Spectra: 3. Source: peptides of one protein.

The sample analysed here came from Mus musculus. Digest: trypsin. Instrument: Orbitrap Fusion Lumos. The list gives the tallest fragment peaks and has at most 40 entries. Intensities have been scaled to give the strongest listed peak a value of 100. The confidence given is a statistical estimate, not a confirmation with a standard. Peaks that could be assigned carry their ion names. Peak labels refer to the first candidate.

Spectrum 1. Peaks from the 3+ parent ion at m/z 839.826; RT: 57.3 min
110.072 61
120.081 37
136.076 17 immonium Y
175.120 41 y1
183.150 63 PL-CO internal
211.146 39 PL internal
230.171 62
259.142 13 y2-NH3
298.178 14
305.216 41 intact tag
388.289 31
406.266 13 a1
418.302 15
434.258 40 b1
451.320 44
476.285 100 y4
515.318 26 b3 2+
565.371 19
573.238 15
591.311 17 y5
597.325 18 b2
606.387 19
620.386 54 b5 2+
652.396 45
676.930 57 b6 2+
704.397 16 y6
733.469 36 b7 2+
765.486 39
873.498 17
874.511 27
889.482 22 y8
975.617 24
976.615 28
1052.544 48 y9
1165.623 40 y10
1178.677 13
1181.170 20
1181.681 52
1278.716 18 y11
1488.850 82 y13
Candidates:
  (tmtpro)-EYK(tmtpro)PLIIYNAIDSLTR 99%

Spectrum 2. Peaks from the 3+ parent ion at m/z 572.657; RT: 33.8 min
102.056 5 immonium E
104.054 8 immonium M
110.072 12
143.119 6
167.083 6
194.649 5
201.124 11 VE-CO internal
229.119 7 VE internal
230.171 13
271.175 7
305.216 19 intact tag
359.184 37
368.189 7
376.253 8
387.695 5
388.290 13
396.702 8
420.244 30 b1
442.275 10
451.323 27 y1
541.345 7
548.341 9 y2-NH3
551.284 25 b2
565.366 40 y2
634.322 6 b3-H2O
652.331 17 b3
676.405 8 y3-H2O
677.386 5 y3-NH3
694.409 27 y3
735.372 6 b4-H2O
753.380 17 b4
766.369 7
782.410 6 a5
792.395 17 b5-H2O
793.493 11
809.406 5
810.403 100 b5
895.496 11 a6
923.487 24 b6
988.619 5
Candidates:
  (tmtpro)-DMTTGIVENK(tmtpro) 99%

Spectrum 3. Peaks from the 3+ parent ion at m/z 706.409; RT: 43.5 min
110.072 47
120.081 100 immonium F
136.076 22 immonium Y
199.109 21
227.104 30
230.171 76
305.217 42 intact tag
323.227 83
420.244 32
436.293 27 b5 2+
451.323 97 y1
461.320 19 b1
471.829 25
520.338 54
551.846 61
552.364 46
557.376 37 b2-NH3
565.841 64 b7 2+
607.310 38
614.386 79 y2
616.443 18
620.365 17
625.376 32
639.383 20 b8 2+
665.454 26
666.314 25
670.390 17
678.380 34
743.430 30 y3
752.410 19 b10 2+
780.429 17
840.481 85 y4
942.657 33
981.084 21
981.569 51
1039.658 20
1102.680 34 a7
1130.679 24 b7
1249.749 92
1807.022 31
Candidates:
  (tmtpro)-RIPLSVC(cam)FPEYK(tmtpro) 99%

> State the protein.
Guanine nucleotide-binding protein G(z) subunit alpha (Gnaz, O70443).

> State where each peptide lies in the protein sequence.
EYKPLIIYNAIDSLTR (68-83), DMTTGIVENK (180-189), RIPLSVCFPEYK (281-292).

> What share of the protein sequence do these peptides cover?
Of the 355 residues in the protein, the peptides cover 38, or 11%.